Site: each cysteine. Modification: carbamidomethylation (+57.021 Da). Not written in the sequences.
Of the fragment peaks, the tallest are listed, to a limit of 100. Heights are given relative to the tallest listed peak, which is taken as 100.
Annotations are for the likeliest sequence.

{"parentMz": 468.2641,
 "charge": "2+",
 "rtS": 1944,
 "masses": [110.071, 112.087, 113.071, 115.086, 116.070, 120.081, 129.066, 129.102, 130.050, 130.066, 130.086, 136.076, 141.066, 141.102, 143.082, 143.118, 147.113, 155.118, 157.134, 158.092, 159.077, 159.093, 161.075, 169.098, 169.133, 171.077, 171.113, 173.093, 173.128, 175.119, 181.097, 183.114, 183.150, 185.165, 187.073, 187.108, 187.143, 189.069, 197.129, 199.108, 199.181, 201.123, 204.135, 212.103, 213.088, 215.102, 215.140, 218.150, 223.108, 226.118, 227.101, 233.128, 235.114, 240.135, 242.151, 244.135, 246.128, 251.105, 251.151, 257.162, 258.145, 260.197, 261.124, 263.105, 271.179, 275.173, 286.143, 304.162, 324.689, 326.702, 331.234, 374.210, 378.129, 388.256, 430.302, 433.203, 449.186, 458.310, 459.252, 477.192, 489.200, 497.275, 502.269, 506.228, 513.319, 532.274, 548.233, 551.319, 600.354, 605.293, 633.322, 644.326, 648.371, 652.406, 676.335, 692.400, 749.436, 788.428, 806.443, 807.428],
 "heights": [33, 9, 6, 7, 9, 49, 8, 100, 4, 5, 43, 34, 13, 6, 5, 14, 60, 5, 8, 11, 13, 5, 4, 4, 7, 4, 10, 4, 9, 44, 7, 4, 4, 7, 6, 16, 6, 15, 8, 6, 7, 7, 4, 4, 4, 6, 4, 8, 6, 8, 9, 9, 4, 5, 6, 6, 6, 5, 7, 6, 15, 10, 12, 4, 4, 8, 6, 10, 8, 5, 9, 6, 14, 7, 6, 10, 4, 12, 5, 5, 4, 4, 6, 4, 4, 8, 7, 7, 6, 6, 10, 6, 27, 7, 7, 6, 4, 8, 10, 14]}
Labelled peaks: 120.081 [imm F]; 129.102 [y_1-H2O]; 130.086 [y_1-NH3]; 147.113 [y_1]; 226.118 [b_2-H2O]; 227.101 [b_2-NH3]; 260.197 [y_2]; 286.143 [internal DVA]; 331.234 [y_3]; 378.129 [internal DFD]; 430.302 [y_4]; 459.252 [precursor-H2O²⁺]; 489.200 [b_4-NH3]; 506.228 [b_4]; 605.293 [b_5]; 676.335 [b_6]; 692.400 [y_6]; 807.428 [y_7]
Shortlist:
- KDFDVALK - 99%
Modified residues: none | Chemical formula: C43H70N10O13 | Error: +1.4 ppm | Explained intensity: 34% | Bonds covered: 6 of 7 | Source protein: Stress-induced-phosphoprotein 1 (STIP1, A0A5F9C7Q4) | Organism: Oryctolagus cuniculus | Observed mass: 934.514 Da | Residues whose order the peaks leave open: F3-D4
Likely co-fragmented peptide: MGTPYLQK, charge 2, m/z 469.24; its peaks: 189.069 [b_2]; 275.173 [y_2]; 388.256 [y_3]; 551.319 [y_4]; 648.371 [y_5]; 806.443 [y_7]

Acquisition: The sample was prepared from Oryctolagus cuniculus. The sample: material: brain-derived extracellular vesicles. The proteins underwent trypsin digestion. Instrument used: Orbitrap Exploris 240.